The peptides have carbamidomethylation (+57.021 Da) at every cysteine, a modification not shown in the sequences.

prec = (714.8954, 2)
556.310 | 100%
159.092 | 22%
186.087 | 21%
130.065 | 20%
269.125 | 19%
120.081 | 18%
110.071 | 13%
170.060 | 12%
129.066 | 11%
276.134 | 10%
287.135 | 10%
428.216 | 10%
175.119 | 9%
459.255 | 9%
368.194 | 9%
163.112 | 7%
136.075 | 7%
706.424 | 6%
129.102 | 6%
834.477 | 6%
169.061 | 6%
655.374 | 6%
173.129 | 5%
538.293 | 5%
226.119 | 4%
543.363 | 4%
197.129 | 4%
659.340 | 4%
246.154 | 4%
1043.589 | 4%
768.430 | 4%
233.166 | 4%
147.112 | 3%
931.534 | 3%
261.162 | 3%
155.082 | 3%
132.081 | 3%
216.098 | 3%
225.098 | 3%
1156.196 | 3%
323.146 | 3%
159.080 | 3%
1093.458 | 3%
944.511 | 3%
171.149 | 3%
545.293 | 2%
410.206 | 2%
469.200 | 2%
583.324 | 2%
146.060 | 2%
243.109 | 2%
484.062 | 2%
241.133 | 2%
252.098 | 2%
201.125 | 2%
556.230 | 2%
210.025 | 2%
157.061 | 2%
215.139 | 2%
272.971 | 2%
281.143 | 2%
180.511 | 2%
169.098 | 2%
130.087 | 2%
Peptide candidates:
* GQTVFQLVPPSQK (99%)
Modifications: none
Elemental formula: C65H105N17O19
Calculated mass: 1427.7773 Da
Precursor mass error: -0.7 ppm
Bond coverage: 7 of 12
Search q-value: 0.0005
Order not fixed by the main ion series: G1-Q2, F5-L7, P10-Q12
Peak identities:
- 556.310: y5
- 186.087: b2
- 269.125: b3-H2O
- 120.081: F immonium
- 276.134: internal-FQ
- 287.135: b3
- 459.255: y4
- 368.194: b4-H2O
- 129.102: y1-H2O
- 169.061: b2-NH3
- 655.374: y6
- 173.129: internal-TV-CO
- 538.293: y5-H2O
- 197.129: internal-VP
- 1043.589: y9
- 147.112: y1
- 216.098: internal-SQ
- 410.206: internal-PPSQ
- 201.125: internal-TV
- 130.087: y1-NH3

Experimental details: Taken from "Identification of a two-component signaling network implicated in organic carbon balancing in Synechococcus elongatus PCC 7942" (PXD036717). This one is from Synechococcus elongatus PCC 7942 = FACHB-805. Sample conditions: strain: PCC 7942; material: cells; genotype: sucrose export strain (CscB-SPS); extract: streptavidin-enriched biotinylated proteins; comparison: RpaA-APEX2 bait versus parent strain without fusion. Protein cleavage by trypsin. The mass spectrometer was Q Exactive. The peak lists were processed by MaxQuant, which moves fragments of known charge to their 1+ m/z.